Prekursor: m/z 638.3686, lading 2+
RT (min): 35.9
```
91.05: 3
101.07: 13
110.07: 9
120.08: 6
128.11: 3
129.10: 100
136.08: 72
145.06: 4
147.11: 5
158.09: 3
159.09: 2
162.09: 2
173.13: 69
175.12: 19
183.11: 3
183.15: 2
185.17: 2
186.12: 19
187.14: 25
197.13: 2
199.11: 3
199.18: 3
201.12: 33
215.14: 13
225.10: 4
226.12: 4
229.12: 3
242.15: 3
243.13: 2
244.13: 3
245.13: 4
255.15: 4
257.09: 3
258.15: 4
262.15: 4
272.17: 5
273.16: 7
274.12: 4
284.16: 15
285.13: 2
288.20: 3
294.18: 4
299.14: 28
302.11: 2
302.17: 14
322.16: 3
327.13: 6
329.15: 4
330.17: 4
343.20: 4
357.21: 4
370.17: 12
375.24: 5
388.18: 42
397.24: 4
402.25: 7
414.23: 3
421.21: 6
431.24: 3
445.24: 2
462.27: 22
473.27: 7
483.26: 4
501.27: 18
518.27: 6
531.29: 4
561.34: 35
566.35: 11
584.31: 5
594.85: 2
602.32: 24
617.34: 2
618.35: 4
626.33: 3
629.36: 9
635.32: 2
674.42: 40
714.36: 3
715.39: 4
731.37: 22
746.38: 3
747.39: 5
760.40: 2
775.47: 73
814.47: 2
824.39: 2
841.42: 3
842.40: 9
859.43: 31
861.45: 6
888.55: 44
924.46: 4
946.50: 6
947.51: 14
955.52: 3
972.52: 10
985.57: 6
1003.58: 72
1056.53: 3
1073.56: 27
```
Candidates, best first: {"SGKDLTIVSLSR": "99%"}
Share of listed intensity explained: 39%; Neutral mass: 1274.723 Da
Assignments:
175.12: y1 +R
262.15: y2 +S
375.24: y3 +L
462.27: y4 +S
561.34: y5 +V
674.42: y6 +I
775.47: y7 +T
888.55: y8 +L
1003.58: y9 +D
566.35: y10^2 +K
594.85: y11^2 +G
145.06: b2 +SG
273.16: b3 +K
388.18: b4 +D
501.27: b5 +L
715.39: b7 +TI
814.47: b8 +V
158.09: y1-17
245.13: y2-17
445.24: y4-17
985.57: y9-18
255.15: b3-18
370.17: b4-18
483.26: b5-18
584.31: b6-18
473.27: a5
629.36: parent-18^2
330.17: DLT internal
357.21: KDL internal
414.23: GKDL internal
Likely co-fragmented peptide: YYSLEVSHFK (2+, m/z 636.82): y1 147.11, y2 294.18, b2 327.13, y3 431.24, y4 518.27, y5 617.34, y6 746.38, y8 946.50

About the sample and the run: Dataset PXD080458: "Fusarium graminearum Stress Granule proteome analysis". Derived from Fusarium graminearum. Conditions of this sample: extract: stress granule-enriched fraction. The digestion used trypsin. MS used: Q Exactive.